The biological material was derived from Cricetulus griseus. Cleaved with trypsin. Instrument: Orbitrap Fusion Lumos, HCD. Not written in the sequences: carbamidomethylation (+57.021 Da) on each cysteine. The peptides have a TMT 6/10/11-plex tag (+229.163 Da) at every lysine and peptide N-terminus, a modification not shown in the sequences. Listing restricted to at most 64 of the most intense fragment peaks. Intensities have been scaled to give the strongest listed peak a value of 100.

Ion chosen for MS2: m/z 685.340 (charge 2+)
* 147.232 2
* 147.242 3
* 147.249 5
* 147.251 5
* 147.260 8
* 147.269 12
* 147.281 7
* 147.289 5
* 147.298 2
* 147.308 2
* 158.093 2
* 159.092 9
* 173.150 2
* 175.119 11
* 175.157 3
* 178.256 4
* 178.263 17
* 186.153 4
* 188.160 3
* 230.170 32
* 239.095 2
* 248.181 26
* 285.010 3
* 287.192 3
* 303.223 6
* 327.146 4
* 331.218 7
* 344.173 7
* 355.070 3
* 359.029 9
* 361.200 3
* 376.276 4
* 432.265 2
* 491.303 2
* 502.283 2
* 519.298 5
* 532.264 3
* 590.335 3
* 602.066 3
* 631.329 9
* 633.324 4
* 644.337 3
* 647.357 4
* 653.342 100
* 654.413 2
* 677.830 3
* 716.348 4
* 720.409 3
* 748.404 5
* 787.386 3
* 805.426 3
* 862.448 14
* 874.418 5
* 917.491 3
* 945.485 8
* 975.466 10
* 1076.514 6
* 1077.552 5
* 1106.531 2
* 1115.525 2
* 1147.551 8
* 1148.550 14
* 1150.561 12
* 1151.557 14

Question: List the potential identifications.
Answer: TTSAGTGGM[Oxidation]WR (99%)

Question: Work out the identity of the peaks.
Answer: 158.093 y1-NH3; 159.092 immonium W; 175.119 y1; 230.170 cleaved tag; 303.223 a1; 331.218 b1; 344.173 y2-NH3; 361.200 y2; 432.265 b2; 491.303 a3; 519.298 b3; 590.335 b4; 647.357 b5; 653.342 precursor-CH4SO 2+; 716.348 y7-CH4SO; 720.409 a6; 748.404 b6; 787.386 y8-CH4SO; 805.426 b7; 862.448 b8; 874.418 y9-CH4SO; 945.485 b9-CH4SO; 975.466 y10-CH4SO

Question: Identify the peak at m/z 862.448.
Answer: The peak at m/z 862.448 is the ion b8, which here means the first 8 residues (TTSAGTGG), charge 1+.

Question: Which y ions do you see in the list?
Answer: y1 and y2.

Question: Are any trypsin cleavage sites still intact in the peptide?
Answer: Count: 0.

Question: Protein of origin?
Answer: Protein transport protein Sec61 subunit beta (Sec61b, G3H7H4), residues 47 to 57.